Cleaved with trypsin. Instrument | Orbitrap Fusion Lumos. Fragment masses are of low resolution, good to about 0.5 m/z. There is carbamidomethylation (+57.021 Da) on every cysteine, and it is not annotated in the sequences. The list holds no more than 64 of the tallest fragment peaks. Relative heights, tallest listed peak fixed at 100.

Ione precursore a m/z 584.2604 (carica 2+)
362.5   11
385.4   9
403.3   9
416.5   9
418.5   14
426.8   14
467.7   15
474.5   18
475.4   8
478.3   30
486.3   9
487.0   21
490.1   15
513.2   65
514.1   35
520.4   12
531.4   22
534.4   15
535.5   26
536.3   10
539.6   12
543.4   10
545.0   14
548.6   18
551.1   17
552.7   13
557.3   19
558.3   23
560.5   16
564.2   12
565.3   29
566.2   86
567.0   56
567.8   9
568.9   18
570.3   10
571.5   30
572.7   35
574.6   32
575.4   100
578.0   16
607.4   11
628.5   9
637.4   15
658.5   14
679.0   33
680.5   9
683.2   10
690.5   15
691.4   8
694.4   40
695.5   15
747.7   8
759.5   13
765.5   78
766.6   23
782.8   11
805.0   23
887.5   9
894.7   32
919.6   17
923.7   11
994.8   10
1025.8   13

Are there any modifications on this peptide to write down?
The answer is no.

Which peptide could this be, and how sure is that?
{"AAMEASETMAR": "near certain, 99%"}

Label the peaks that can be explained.
385.4 → b4-H2O
403.3 → b4
474.5 → b5
478.3 → y4
513.2 → y9^2+
543.4 → b6-H2O
575.4 → precursor-H2O^2+
607.4 → y5
690.5 → b7
691.4 → b7 isotope
694.4 → y6
695.5 → y6 isotope
765.5 → y7
766.6 → y7 isotope
894.7 → y8
1025.8 → y9

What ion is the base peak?
m/z 575.4 corresponds to precursor-H2O^2+, i.e. the whole peptide after loss of water.

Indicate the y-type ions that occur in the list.
y4, y5, y6, y7, y8 and y9.